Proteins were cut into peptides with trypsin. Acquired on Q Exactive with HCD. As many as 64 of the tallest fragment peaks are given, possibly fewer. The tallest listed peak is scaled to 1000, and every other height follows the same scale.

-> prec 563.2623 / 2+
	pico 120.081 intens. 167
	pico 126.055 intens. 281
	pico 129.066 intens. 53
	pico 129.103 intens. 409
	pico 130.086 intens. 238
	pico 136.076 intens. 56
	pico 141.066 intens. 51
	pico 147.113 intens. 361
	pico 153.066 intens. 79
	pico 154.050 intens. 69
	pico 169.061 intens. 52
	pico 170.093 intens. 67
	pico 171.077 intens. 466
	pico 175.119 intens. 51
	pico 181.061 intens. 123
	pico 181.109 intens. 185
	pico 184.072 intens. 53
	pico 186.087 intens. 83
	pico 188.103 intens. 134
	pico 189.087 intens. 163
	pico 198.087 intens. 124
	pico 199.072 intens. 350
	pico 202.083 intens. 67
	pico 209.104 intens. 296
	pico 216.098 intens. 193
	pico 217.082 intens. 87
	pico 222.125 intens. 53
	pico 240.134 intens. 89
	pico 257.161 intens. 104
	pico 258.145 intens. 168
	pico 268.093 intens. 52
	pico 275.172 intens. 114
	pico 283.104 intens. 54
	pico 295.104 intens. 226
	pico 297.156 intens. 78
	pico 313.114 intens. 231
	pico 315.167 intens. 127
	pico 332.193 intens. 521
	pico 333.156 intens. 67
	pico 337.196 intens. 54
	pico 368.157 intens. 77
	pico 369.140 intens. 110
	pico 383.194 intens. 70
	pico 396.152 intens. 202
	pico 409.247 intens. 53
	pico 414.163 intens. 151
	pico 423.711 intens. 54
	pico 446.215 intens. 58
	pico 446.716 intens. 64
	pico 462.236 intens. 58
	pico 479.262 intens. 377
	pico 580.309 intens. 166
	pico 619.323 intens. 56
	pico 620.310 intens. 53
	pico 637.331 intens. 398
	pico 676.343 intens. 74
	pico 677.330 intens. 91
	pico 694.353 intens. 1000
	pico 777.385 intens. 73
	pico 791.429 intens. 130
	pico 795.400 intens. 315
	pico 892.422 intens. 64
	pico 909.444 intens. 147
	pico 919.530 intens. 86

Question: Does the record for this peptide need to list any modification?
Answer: No reportable modification.

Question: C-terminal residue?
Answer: Lysine, i.e. K.

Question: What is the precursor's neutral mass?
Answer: By the relation M = (m/z − 1.00728) × 2, M is 1124.510 Da.

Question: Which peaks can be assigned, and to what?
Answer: 120.081 (imm(F)); 129.103 (y1-H2O+); 130.086 (y1-NH3+); 147.113 (y1+); 184.072 (int. SN-H2O); 186.087 (int. GQ); 188.103 (int. NT-CO); 189.087 (a2+); 198.087 (int. NT-H2O); 199.072 (b2-H2O+); 202.083 (int. SN); 216.098 (int. NT); 217.082 (b2+); 257.161 (y2-H2O+); 258.145 (y2-NH3+); 275.172 (y2+); 313.114 (b3-H2O+); 315.167 (y3-NH3+); 332.193 (y3+); 333.156 (int. FGQ); 414.163 (b4-H2O+); 446.716 (y9-NH3++); 462.236 (y4-NH3+); 479.262 (y4+); 580.309 (y5+); 619.323 (y6-H2O+); 620.310 (y6-NH3+); 637.331 (y6+); 676.343 (y7-H2O+); 677.330 (y7-NH3+); 694.353 (y7+); 777.385 (y8-H2O+); 795.400 (y8+); 892.422 (y9-NH3+); 909.444 (y9+)

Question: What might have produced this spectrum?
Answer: ESNTGGTFGQK - 0.99